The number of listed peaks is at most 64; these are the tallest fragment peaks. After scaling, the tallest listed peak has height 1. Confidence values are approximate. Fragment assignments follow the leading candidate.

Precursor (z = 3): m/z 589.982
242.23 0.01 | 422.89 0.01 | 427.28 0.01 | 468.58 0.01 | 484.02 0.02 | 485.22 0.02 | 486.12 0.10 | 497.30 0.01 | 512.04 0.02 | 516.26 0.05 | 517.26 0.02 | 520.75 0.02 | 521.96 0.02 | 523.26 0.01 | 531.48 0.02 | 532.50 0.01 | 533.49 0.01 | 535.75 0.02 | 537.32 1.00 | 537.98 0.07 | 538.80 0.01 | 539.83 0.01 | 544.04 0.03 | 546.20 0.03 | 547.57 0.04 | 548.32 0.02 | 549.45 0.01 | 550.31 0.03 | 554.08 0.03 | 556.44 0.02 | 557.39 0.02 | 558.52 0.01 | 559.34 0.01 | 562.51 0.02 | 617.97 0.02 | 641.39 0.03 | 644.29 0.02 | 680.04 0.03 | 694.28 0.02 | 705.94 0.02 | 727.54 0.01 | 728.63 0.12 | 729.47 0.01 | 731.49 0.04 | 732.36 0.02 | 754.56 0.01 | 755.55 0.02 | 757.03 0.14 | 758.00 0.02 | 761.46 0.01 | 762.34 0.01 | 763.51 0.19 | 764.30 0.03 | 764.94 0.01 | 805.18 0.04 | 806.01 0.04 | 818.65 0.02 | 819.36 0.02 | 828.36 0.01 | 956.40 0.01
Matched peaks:
mz,ion
516.26,y4
547.57,y10^2
680.04,y13^2
728.63,y14^2
486.12,y14^3
757.03,y15^2
537.32,y16^3
Likeliest peptide: GTPGPPPAHGAALQPHPR[Label:13C(6)15N(4)], near certain, 99%
PTMs: a heavy SILAC label on R18; Elemental formula: C72[13C]6H120N22[15N]4O21; Share of listed intensity explained: 56%; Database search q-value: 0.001; Protein match: Thyroid receptor-interacting protein 6 (TRIP6, Q15654); Residues: 26-43; Organism: Homo sapiens; Residues whose order the peaks leave open: G1-T2, P6-A8, H9-Q14, P15-R18

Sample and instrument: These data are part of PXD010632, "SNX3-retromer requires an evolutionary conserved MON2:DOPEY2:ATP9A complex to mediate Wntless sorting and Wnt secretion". Source organism: Homo sapiens. The sample: strain: RPE-1; material: cell lysate; extract: GFP nanotrap immunoprecipitation; silac channels: GFP (light), GFP-SNX3 (medium), GFP-SNX12 (heavy). Protein cleavage by trypsin. MS/MS on LTQ Orbitrap Velos, fragmentation by CID. Fragments were measured at unit resolution, so match them within 0.5 m/z.